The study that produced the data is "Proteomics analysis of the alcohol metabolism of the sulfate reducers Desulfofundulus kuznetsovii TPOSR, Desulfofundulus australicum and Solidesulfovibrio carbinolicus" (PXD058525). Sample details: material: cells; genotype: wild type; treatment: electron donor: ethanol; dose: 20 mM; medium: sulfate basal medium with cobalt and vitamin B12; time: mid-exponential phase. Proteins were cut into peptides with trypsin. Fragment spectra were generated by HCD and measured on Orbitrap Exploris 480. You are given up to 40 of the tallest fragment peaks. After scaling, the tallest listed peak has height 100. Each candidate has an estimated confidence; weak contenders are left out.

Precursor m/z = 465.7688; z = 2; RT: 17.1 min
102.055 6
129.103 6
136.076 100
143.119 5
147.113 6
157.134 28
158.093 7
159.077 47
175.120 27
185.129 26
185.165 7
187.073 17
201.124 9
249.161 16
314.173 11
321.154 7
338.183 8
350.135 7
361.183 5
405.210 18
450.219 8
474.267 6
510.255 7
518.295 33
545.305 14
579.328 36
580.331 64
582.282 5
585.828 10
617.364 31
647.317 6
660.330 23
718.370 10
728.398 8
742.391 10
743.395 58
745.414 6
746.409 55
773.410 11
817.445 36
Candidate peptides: {"LAEVLTER": "99%"}
Mods: none; Molecular formula: C40H71N11O14; Share of listed intensity explained: 36%; Backbone bonds with an ion: 6 of 7; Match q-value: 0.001; Protein match: Tetraacyldisaccharide 4'-kinase (C3Y92_19295, A0A4P6HPN8); Position in protein: 375-382; Neutral mass: 929.523 Da; Order not fixed by the main ion series: T6-E7
Fragment annotation:
746.409  y6
817.445  y7
518.295  y4
617.364  y5
157.134  a2
175.120  y1
185.129  b2
405.210  y3
314.173  b3
728.398  y6-H2O
158.093  y1-NH3
102.055  immonium E